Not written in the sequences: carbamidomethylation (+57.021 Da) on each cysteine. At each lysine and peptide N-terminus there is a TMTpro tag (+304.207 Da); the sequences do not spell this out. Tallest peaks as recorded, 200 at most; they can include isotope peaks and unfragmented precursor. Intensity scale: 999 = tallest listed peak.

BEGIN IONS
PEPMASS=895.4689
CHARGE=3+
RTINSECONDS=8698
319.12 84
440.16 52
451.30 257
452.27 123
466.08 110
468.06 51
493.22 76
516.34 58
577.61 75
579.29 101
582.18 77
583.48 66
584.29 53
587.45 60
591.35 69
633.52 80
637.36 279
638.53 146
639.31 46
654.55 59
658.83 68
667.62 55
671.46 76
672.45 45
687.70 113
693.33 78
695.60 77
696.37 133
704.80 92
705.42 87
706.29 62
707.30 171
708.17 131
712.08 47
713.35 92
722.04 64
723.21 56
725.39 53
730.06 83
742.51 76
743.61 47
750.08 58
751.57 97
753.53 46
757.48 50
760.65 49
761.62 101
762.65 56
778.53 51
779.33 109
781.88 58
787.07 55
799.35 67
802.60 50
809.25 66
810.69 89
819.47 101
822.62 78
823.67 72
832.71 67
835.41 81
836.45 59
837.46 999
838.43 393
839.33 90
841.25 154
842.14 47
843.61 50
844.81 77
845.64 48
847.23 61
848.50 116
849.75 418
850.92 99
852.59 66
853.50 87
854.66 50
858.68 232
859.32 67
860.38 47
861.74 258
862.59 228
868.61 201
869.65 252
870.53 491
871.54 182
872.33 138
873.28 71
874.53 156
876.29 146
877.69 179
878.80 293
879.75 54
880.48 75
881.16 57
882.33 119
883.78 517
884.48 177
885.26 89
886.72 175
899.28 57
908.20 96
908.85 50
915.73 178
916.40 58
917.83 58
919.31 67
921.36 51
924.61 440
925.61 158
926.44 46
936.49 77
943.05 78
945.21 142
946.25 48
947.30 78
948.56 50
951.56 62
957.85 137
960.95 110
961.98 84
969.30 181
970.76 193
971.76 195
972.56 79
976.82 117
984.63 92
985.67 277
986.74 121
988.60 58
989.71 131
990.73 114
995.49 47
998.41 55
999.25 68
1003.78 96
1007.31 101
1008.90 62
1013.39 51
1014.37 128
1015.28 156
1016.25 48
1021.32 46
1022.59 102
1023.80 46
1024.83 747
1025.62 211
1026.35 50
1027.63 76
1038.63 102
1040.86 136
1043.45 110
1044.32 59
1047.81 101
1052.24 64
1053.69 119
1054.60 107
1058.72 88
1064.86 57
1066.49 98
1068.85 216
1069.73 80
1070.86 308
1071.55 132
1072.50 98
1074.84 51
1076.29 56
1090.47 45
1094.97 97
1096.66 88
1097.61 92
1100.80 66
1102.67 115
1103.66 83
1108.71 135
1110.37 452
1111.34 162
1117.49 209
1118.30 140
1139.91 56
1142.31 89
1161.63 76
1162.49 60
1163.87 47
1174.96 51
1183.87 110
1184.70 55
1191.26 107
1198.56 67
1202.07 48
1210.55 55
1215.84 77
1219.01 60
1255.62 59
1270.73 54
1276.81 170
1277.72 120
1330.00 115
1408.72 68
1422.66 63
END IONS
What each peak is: 837.46 is b5, 1024.83 is y18^2, 870.53 is y7, 1110.37 is b17^2, 924.61 is y16^2, 849.75 is b13-H2O^2, 838.43 is b5+i, 1070.86 is y9, 637.36 is b3, 858.68 is b13^2, 871.54 is y7+i, 969.30 is y8, 707.30 is y6, 1276.81 is b9, 876.29 is y15^2, 638.53 is b3+i, 989.71 is b15^2, 1277.72 is b9+i, 1053.69 is b16^2, 687.70 is b10^2, 466.08 is y4, 1183.87 is b18^2, 819.47 is y14^2 or b5-H2O, 579.29 is y5, 908.20 is b14^2, 704.80 is y12^2, 319.12 is y3, 1161.63 is b8, 1408.72 is y12, 1198.56 is y10, 1162.49 is b8+i
Ranked matches:
#1 FANSLPINDPLQTVYQLM[Oxidation]SGR [99%]
Modifications: oxidation on M18
Calculated mass: 2683.3964 Da
Error: -4.3 ppm
Matched intensity: 31%
Cleavages seen: 14 of 20
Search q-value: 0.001
Measured neutral mass: 2683.385 Da
Order not shown by the fragments: F1-N3, S4-L5, I7-N8, S19-R21

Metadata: The biological source of the sample is Homo sapiens. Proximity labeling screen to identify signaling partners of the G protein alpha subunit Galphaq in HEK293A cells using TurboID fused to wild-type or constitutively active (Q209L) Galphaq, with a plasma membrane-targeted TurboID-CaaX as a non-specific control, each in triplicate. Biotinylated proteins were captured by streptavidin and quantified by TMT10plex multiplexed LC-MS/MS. Sample details: strain: HEK293A; material: cells; extract: streptavidin pulldown of biotinylated proteins; multiplexed conditions: Galphaq(Q209L)-TurboID, Galphaq(wild type)-TurboID, TurboID-CaaX control. Enzymatic digestion was performed using trypsin. Spectra from Orbitrap Fusion, fragmentation method CID. Low-resolution MS/MS; allow 0.5 m/z on fragment masses.